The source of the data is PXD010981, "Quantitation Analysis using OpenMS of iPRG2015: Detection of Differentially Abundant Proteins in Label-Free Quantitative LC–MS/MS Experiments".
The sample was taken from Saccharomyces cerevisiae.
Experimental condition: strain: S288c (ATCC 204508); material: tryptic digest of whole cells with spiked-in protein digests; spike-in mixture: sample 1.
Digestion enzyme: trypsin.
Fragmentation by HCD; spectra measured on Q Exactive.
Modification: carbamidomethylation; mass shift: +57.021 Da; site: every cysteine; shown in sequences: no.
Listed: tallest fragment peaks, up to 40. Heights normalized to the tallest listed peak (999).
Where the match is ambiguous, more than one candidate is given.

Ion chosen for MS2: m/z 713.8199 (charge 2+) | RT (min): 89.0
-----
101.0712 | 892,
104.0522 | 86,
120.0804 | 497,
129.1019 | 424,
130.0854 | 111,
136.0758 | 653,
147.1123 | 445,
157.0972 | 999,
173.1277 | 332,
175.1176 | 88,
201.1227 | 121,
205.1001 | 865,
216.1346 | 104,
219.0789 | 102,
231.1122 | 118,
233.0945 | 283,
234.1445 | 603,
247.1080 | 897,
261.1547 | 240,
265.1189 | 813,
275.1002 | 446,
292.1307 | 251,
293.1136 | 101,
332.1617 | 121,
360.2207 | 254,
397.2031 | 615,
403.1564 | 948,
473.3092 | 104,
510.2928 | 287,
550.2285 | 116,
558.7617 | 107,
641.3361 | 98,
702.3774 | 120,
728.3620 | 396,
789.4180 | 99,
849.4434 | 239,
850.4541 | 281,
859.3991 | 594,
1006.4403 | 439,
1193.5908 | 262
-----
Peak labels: 147.1123 -> y1 | 234.1445 -> y2 | 397.2031 -> y3 | 510.2928 -> y4 | 641.3361 -> y5 | 728.3620 -> y6 | 859.3991 -> y7 | 293.1136 -> b2 | 129.1019 -> y1-H2O | 130.0854 -> y1-NH3 | 216.1346 -> y2-H2O | 558.7617 -> y9-H2O++ | 275.1002 -> b2-H2O | 403.1564 -> b3-H2O | 550.2285 -> b4-H2O | 265.1189 -> a2 | 219.0789 -> MS internal | 292.1307 -> YQ internal | 332.1617 -> SML internal | 101.0712 -> immonium Q | 104.0522 -> immonium M | 120.0804 -> immonium F | 136.0758 -> immonium Y
Top candidate: EYQFMSMLYSK, 99%
PTMs: none; Chemical formula: C65H95N13O19S2; Backbone bonds with an ion: 8 of 10; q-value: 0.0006; Source protein: Serine/threonine-protein kinase RIO2 (RIO2, P40160); Protein positions: 162-172